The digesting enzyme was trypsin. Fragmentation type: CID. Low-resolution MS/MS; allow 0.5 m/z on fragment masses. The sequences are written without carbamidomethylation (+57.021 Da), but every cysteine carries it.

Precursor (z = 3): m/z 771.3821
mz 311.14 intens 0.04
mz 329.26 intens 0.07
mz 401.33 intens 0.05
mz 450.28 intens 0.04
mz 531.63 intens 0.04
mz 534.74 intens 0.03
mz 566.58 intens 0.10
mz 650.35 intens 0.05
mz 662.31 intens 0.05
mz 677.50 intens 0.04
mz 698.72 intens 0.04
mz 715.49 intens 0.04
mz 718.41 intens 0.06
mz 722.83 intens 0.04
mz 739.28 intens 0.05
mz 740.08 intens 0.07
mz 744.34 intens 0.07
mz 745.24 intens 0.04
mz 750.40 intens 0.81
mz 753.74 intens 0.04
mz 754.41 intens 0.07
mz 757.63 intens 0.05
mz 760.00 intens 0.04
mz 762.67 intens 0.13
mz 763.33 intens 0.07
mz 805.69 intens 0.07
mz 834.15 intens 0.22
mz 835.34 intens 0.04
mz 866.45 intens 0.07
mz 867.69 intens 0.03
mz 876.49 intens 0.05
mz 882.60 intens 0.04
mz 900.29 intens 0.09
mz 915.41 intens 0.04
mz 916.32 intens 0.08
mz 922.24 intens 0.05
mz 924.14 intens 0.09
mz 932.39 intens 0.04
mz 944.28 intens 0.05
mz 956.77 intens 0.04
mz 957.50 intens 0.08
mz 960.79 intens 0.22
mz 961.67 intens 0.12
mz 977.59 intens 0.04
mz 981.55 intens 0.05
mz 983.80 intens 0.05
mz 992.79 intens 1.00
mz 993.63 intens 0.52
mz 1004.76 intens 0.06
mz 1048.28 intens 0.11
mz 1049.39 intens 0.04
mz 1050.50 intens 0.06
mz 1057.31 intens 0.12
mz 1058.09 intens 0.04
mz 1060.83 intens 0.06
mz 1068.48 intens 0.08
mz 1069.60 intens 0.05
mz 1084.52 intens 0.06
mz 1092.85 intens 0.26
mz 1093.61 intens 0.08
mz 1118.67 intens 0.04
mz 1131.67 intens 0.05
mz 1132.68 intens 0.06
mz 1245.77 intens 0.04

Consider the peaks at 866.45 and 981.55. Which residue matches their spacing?
The separation is 115.10, consistent with aspartate (D) at residue mass 115.03.

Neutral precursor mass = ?
Result 2311.124 Da; calc: (m/z − 1.00728) × 3.

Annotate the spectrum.
992.79	y(18)^2
1092.85	y(20)^2
834.15	y(15)^2
1057.31	y(19)^2
1048.28	y(19)-H2O^2
566.58	b(11)^2
1068.48	y(9)
866.45	y(7)
329.26	b(3)
1050.50	y(9)-H2O
1131.67	b(11)
981.55	y(8)
650.35	y(5)
1069.60	y(9)+i
450.28	y(3)

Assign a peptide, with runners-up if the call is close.
KAEPGYGPLFAISDSEAEM(+15.99)RK - 0.99

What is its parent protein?
Putative formate dehydrogenase SAV2309 (SAV2309, Q931G2), residues 234 to 254.

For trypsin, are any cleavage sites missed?
Count: 2. Location: after K1 and R20.

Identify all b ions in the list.
b3 and b11.

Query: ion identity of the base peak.
m/z 992.79 is y(18)^2: the last 18 residues (PGYGPLFAISDSEAEMRK), charge 2+.